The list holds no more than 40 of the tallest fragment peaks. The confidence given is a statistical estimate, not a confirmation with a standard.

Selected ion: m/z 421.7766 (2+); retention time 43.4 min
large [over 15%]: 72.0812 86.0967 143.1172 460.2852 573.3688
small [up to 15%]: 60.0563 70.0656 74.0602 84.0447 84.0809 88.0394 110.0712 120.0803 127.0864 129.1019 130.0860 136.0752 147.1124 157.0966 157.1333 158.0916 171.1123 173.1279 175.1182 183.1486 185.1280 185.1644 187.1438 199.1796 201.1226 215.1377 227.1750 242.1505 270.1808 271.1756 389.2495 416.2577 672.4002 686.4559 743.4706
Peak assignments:
175.1182 → y1
389.2495 → y3
460.2852 → y4
573.3688 → y5
686.4559 → y6
743.4706 → y7
157.0966 → b2
270.1808 → b3
158.0916 → y1-NH3
271.1756 → y2-NH3
129.1019 → a2
143.1172 → int(GI-CO)
157.1333 → int(LA-CO)
171.1123 → int(GI)
185.1280 → int(LA)
187.1438 → int(TL-CO)
199.1796 → int(IL-CO)
215.1377 → int(TL)
227.1750 → int(IL)
72.0812 → imm(V)
74.0602 → imm(T)
86.0967 → imm(L/I)
Proposed peptides:
- VGILATLR (99%)
Modifications: none | Precursor mass error: +0.1 ppm | Explained intensity: 82% | Protein match: Phosphoacetylglucosamine mutase (PTTT1_LOCUS31593, A0A8J9SCC2) | Taxon: Phaeodactylum tricornutum

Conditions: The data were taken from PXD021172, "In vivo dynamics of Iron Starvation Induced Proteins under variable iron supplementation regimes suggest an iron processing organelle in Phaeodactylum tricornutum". Biological source: Phaeodactylum tricornutum. Sample conditions: material: cells. Protease used: trypsin. Which instrument? Q Exactive Plus.